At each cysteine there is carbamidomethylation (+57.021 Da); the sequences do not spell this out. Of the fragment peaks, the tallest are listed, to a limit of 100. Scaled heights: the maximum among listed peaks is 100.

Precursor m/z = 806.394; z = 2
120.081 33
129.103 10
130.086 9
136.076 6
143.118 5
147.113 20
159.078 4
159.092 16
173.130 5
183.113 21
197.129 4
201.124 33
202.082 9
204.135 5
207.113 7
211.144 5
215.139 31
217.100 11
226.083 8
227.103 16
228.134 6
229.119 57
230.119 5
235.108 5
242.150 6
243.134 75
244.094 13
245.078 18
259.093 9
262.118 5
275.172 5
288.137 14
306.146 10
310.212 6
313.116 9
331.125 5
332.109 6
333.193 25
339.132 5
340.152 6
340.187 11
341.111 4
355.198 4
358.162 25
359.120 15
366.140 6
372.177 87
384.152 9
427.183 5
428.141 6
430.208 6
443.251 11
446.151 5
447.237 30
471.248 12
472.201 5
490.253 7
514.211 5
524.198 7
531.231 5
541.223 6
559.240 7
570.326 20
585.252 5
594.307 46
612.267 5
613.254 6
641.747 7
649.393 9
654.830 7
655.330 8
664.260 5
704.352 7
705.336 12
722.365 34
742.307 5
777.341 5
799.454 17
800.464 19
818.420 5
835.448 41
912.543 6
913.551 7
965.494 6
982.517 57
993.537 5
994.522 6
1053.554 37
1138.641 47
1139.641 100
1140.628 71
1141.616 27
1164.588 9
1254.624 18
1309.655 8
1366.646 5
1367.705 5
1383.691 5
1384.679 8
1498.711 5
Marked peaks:
147.113: y1
333.193: y2
447.237: y3
594.307: y4
722.365: y5
835.448: y6
982.517: y7
1053.554: y8
1254.624: y10
1498.711: y12
229.119: b2
358.162: b3
472.201: b4
559.240: b5
777.341: b7
129.103: y1-H2O
130.086: y1-NH3
430.208: y3-NH3
705.336: y5-NH3
818.420: y6-NH3
965.494: y7-NH3
1366.646: y11-NH3
340.152: b3-H2O
541.223: b5-H2O
612.267: b6-H2O
613.254: b6-NH3
201.124: a2
288.137: internal SAF-H2O
306.146: internal SAF
313.116: internal ENS-H2O
331.125: internal ENS
341.111: internal DEN-H2O
359.120: internal DEN
446.151: internal DENS
120.081: imm(F)
159.092: imm(W)
Best candidate: LDENSAFLQFNWK (99%)
PTMs: none | Chemical formula: C75H106N18O22 | Monoisotopic mass: 1610.7729 Da | Cleavages seen: 12 of 12 | Protein: Spectrin alpha chain, non-erythrocytic 1 (Sptan1, P16546) | Location: 1972-1984 | Measured neutral mass: 1610.773 Da

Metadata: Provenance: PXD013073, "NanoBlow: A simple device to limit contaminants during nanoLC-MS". The sample under study is from Mus musculus. Sample details: material: brain tryptic digest; dose: 100 ng peptide injected. Peptides were produced with trypsin as the protease. Acquisition details: instrument Q Exactive, fragmentation HCD.